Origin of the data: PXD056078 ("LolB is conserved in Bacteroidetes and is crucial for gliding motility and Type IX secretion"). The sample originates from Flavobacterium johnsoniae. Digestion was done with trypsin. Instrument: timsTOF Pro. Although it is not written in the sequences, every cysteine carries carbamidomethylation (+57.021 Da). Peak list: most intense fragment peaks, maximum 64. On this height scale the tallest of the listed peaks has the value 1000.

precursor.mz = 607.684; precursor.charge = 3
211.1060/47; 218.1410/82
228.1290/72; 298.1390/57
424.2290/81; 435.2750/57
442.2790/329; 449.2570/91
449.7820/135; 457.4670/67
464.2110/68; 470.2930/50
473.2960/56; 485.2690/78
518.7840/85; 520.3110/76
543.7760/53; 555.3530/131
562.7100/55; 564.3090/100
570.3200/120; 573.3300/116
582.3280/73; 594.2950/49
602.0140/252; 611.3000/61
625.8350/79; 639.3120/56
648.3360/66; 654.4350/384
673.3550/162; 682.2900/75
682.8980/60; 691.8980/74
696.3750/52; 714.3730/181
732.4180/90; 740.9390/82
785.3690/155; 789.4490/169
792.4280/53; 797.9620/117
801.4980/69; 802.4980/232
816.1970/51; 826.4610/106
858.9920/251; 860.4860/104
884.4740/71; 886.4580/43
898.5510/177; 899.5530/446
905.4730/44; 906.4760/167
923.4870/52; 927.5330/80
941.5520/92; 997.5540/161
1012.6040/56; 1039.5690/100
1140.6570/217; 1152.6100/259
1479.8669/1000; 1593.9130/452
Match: NLNPELKNPFVIPGIR
Match probability: 99%
PTMs: none | Formula: C84H137N23O22 | Matched intensity: 43% | Bond coverage: 9 of 15 | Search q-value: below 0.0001 | Protein match: Chromosomal replication initiator protein DnaA (dnaA, A0A1J7BZ45) | Location: 116-131 | Taxon: Flavobacterium johnsoniae | Measured neutral mass: 1820.030 Da | Order not shown by the fragments: N1-L2, E5-K7, P13-R16
Annotated peaks: y13 (1479.87); y14 (1593.91); y6 (654.44); y4 (442.28); precursor-NH3+++ (602.01); y8 (898.55); b8-NH3 (906.48); y8++ (449.78); y5 (555.35); internal ELKN (485.27); y12++ (691.90); internal PELKN (582.33); y7 (801.50); y12-H2O++ (682.90); y9 (1012.60); b7-NH3 (792.43); b8 (923.49); b2-NH3 (211.11); b8-H2O (905.47)